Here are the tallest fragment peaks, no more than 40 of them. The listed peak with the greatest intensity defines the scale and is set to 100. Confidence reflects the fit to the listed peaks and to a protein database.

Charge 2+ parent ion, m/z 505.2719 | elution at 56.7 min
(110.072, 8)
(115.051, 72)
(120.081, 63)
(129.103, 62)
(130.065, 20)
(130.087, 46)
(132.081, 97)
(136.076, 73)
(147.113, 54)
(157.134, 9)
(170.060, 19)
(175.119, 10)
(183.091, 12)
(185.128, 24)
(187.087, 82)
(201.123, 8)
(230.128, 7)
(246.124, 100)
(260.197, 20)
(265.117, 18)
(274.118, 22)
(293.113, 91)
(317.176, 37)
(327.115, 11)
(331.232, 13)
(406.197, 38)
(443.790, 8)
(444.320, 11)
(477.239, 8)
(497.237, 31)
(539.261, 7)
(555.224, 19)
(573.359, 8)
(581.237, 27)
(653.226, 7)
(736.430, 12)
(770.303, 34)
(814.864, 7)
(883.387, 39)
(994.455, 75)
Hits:
- SWYELAIK (very strong)
Theoretical neutral mass: 1008.5280 Da; Mass error: +1.2 ppm; Bond coverage: 6 of 7; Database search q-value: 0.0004; Neutral mass: 1008.529 Da; Order not fixed by the main ion series: S1-W2
Peak assignments: 129.103 y1-18 | 130.087 y1-17 | 136.076 imm(Y) | 147.113 y1 | 246.124 a2 | 260.197 y2 | 274.118 b2 | 331.232 y3 | 406.197 YEL internal | 444.320 y4 | 573.359 y5 | 736.430 y6

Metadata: Experimental condition: material: cell pellet. Enzyme used for proteolysis: trypsin. Instrument for these spectra: Q Exactive.